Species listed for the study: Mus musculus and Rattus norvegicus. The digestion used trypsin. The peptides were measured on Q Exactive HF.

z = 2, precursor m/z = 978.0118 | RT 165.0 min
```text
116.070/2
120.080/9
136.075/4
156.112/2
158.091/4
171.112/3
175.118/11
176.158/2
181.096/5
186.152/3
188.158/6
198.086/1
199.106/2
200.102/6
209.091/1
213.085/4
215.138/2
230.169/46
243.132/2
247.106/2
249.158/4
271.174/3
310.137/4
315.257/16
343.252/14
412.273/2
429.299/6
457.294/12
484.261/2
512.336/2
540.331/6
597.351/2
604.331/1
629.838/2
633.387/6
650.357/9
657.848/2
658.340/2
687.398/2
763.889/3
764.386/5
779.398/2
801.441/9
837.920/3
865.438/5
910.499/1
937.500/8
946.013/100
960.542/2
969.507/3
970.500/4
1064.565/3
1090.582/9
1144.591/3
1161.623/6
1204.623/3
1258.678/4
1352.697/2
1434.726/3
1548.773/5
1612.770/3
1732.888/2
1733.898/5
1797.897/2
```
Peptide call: (tmt)-INM(ox)FNPTLEAQYIR - confident, 99%
Molecular formula: C85[13C]4H140N21[15N]O25S
Calculated mass: 1954.0185 Da
Precursor error: -4.8 ppm
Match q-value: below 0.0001
Fragment ions:
120.080 → immonium F
136.075 → immonium Y
158.091 → y(1)-17
175.118 → y(1)
230.169 → whole tag
271.174 → y(2)-17
315.257 → a(1)
343.252 → b(1)
429.299 → a(2)
457.294 → b(2)
540.331 → b(3)-64
604.331 → b(3)
650.357 → y(5)
687.398 → b(4)-64
779.398 → y(6)
801.441 → b(5)-64
865.438 → b(5)
946.013 → prec-64^2
1090.582 → y(9)
1204.623 → y(10)
1434.726 → y(12)-64
1548.773 → y(13)-64
1612.770 → y(13)